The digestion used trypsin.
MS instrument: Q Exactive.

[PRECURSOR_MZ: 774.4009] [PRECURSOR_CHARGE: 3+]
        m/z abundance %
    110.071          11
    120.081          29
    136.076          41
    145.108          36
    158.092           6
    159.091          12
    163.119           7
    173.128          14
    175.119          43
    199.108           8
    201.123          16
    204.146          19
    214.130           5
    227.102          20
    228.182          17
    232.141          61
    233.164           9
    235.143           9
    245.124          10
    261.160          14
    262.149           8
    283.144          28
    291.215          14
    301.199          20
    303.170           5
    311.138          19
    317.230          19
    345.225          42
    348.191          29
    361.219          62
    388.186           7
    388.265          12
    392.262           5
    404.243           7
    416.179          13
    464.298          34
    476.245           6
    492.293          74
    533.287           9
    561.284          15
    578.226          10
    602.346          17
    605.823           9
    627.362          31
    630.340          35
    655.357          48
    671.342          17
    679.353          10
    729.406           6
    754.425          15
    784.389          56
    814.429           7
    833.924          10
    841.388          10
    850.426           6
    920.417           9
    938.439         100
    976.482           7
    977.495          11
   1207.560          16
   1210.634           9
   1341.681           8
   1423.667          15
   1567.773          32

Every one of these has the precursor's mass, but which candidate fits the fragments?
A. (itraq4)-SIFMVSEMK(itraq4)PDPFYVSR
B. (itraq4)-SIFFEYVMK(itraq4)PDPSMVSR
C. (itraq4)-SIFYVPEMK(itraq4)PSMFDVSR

C, (itraq4)-SIFYVPEMK(itraq4)PSMFDVSR. Matched b and y ions per candidate: 7 for A, 6 for B and 18 for C.

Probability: 99%
Peak assignments: imm F (120.081) | imm Y (136.076) | whole tag (145.108) | y1-NH3 (158.092) | y1 (175.119) | internal-PE-CO (199.108) | a1 (204.146) | internal-PE (227.102) | b1 (232.141) | internal-IF-CO (233.164) | y2-NH3 (245.124) | internal-IF (261.160) | y2 (262.149) | internal-FY-CO (283.144) | internal-FY (311.138) | a2 (317.230) | b2 (345.225) | y3 (361.219) | internal-MK(itraq4) (404.243) | a3 (464.298) | y4 (476.245) | b3 (492.293) | internal-EMK(itraq4) (533.287) | internal-PSMFD (578.226) | y9 2+ (605.823) | a4 (627.362) | internal-PEMK(itraq4) (630.340) | b4 (655.357) | y10 2+ (671.342) | b5 (754.425) | y12 2+ (784.389) | internal-PEMK(itraq4)PS (814.429) | y13 2+ (833.924) | y7 (841.388) | y8 (938.439) | y9 (1210.634) | y10 (1341.681) | y12 (1567.773)